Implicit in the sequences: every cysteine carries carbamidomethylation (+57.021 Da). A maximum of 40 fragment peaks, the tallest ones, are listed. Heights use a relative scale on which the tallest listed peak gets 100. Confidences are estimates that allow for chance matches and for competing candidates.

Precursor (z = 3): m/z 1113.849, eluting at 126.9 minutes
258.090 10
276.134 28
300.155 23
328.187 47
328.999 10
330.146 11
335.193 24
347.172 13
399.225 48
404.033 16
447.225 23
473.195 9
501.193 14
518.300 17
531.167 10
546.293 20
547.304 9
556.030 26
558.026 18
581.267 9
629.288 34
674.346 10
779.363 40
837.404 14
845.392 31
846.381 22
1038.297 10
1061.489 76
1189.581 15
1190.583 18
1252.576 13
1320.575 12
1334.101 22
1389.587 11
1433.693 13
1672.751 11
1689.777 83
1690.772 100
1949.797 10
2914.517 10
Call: VVEAFQYADENGDVIPCGWKPGQPTMDTSK 90%
Modifications: only the fixed ones | Matched intensity: 75% | Backbone bonds with an ion: 10 of 29 | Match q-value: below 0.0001 | Organism: Leishmania tarentolae | Stretches of unproven order: V1-E3, Y7-I15, P16-W19, P21-Q23, P24-T25, M26-D27, T28-K30
Assignments: y15+i 1690.772 | y15 1689.777 | y10 1061.489 | b4 399.225 | b3 328.187 | y7 779.363 | internal PCGWK 629.288 | y15^2 845.392 | internal FQ 276.134 | y3 335.193 | internal VEAF 447.225 | internal VEA 300.155 | b5 546.293 | y11+i 1190.583 | a5 518.300 | y11 1189.581 | internal PCGW 501.193 | internal AFQ 347.172 | y15-NH3 1672.751 | internal PTM 330.146 | b6 674.346 | internal PC 258.090 | y5 581.267

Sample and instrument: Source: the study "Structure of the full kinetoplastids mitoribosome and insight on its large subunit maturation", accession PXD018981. The study covers Leishmania tarentolae and Trypanosoma cruzi cruzi. Cleavage enzyme: trypsin. The instrument in this experiment was Q Exactive; ions were fragmented by HCD.